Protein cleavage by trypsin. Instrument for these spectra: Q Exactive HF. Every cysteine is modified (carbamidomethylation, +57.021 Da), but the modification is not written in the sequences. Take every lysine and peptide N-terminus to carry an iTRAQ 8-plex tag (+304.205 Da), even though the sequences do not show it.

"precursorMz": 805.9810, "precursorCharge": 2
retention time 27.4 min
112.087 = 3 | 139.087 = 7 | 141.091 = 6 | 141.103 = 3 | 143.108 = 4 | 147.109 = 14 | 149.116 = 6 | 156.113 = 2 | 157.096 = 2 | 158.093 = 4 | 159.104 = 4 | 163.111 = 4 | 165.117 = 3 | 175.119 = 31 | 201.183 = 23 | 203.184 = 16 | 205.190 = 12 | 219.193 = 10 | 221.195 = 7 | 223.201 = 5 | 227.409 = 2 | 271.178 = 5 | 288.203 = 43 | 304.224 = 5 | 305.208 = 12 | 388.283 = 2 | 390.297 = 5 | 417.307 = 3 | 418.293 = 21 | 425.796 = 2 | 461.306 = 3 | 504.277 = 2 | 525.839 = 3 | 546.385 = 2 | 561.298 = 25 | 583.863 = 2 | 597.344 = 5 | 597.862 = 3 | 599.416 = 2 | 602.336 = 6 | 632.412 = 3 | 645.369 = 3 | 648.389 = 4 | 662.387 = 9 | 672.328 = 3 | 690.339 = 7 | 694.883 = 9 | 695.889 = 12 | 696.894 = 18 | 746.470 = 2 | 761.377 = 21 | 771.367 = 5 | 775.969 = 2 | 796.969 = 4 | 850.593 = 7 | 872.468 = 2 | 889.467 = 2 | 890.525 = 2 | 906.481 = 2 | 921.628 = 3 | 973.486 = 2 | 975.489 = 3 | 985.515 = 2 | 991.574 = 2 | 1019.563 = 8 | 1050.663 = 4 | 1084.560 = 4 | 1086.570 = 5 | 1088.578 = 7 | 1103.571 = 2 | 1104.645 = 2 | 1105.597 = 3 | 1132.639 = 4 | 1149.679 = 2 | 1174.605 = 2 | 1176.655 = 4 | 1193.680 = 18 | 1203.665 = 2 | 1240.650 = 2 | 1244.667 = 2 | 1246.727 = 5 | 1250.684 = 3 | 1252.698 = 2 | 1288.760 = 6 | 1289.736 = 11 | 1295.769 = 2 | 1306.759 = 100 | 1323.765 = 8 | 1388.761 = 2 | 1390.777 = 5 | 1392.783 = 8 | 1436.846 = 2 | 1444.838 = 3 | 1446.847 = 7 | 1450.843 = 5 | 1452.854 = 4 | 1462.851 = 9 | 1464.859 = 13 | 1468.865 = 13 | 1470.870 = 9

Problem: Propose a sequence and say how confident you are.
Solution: {"LKAEGSEIR": 0.99}

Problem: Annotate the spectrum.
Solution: immonium R-NH3 at 112.087 | y1-NH3 at 158.093 | y1 at 175.119 | y2-NH3 at 271.178 | y2 at 288.203 | a1 at 390.297 | b1 at 418.293 | y4 at 504.277 | b4++ at 525.839 | y5 at 561.298 | y8++ at 597.344 | b6++ at 597.862 | b7++ at 662.387 | y6-H2O at 672.328 | y6 at 690.339 | y7 at 761.377 | p-H2O++ at 796.969 | b2 at 850.593 | b3 at 921.628 | b4 at 1050.663 | y8-NH3 at 1176.655 | y8 at 1193.680 | a7 at 1295.769 | b7-NH3 at 1306.759 | b7 at 1323.765 | b8 at 1436.846

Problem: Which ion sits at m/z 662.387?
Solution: Peak at m/z 662.387, assigned b7++: the first 7 residues (LKAEGSE), charge 2+.

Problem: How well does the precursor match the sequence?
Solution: The theoretical m/z is 805.9879, which gives an error of -8.6 ppm.

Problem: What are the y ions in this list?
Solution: y1, y2, y4, y5, y6, y7 and y8.

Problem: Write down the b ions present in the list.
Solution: b1, b2, b3, b4, b6, b7 and b8.